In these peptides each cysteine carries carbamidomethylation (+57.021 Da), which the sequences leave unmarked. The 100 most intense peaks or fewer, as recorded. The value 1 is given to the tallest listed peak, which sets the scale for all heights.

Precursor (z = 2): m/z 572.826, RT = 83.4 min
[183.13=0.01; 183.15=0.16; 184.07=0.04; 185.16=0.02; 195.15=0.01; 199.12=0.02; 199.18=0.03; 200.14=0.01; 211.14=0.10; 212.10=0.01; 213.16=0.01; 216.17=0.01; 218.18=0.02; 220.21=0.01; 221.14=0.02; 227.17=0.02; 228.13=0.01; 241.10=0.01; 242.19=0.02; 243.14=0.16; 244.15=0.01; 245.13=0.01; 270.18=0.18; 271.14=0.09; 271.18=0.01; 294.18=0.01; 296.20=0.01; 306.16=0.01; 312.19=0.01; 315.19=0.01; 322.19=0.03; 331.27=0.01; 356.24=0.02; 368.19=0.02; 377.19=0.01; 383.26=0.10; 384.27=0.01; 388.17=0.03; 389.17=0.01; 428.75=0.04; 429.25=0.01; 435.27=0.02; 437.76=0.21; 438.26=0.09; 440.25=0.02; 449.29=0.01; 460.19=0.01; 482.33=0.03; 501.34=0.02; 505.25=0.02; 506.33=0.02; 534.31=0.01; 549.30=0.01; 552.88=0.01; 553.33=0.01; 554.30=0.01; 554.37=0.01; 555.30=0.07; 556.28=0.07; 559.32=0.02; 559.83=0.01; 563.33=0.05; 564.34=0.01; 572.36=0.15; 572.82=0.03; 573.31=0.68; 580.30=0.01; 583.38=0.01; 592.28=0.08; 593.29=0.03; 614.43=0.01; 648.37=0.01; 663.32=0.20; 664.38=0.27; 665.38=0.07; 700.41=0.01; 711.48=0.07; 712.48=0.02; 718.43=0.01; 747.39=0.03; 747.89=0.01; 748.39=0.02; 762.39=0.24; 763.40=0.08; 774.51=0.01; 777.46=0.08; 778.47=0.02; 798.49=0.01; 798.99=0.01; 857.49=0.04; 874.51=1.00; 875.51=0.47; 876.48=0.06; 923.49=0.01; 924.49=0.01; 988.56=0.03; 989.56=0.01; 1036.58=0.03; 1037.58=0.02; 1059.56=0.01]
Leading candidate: (carb)-LIIVASQAMR
Reliability: 0.99
Not ruled out: none in contention
Mods: carbamylation on the N-terminus | Protein match: General transcription factor 3C polypeptide 1 (GTF3C1, Q12789) | Location: 149-158 | Organism: Homo sapiens | Order not fixed by the main ion series: M9-R10
Fragment annotation: y(2) 306.16, y(3) 377.19, y(4) 505.25, y(5) 592.28, y(6) 663.32, y(7) 762.39, y(9) 988.56, b(2) 270.18, b(3) 383.26, b(4) 482.33, a(2) 242.19, precursor 2+ 572.82, b(2) isotope 271.18, b(3) isotope 384.27, y(5) isotope 593.29, y(7) isotope 763.40, y(9) isotope 989.56

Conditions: Species of origin: Homo sapiens. Sample conditions: strain: BT-474; material: cultured breast cancer cells; extract: full proteome, hydrophilic strong anion exchange fractionation; fraction: 1. Peptides were produced with trypsin as the protease. For these spectra the fragmentation method was HCD.